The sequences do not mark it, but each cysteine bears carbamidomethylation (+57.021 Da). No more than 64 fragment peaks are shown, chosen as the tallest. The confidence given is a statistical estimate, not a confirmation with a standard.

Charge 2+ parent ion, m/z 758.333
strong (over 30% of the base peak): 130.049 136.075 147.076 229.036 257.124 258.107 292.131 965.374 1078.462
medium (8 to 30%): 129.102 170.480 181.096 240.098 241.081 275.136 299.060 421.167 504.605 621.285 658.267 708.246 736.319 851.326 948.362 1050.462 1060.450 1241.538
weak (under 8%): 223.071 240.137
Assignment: KEYAEDDNIYQQ
Probability: 99%
Formula: C65H94N16O26 | Theoretical neutral mass: 1514.6525 Da | Matched intensity: 72% | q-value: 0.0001 | Protein: Ubiquitin thioesterase OTUB1 (OTUB1, Q96FW1) | Order not fixed by the main ion series: K1-E5
Annotated peaks: 147.076 is y1 +Q, 275.136 is y2 +Q, 621.285 is b5, 736.319 is b6 +D, 851.326 is b7 +D, 965.374 is b8 +N, 1078.462 is b9 +I, 1241.538 is b10 +Y, 130.049 is y1-NH3, 257.124 is y2-H2O, 258.107 is y2-NH3, 421.167 is y3-NH3, 240.137 is b2-H2O, 948.362 is b8-NH3, 1060.450 is b9-H2O, 136.075 is imm. Y

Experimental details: Sample species: Homo sapiens. Sample details: material: frontal cortex; clinical group: Alzheimer's disease. For digestion, Lys-N was used. Setup: Orbitrap Eclipse, HCD.